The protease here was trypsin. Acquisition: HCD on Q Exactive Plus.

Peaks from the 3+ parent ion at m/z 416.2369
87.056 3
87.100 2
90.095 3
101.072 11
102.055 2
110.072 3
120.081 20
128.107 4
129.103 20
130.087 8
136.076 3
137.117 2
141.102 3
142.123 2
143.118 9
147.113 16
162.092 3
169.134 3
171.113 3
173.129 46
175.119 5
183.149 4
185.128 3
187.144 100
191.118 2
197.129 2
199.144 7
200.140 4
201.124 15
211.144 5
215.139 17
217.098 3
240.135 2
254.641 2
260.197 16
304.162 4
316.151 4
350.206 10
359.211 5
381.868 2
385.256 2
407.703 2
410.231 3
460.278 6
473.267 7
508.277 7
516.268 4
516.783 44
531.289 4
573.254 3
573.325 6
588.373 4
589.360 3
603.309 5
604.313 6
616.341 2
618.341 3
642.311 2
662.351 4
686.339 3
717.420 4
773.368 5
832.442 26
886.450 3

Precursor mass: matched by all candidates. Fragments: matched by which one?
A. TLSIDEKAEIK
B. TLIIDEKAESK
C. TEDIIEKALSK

Answer: A

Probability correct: 0.99
Peak assignments:
147.113  y1
260.197  y2
460.278  y4
588.373  y5
717.420  y6
359.211  y6 2+
832.442  y7
473.267  y8 2+
516.783  y9 2+
573.325  y10 2+
215.139  b2
129.103  y1-H2O
130.087  y1-NH3
350.206  y6-H2O 2+
197.129  b2-H2O
187.144  a2
410.231  p-H2O 3+
173.129  int(LS-CO)
200.140  int(KA)
201.124  int(LS)
316.151  int(SID)
102.055  imm. E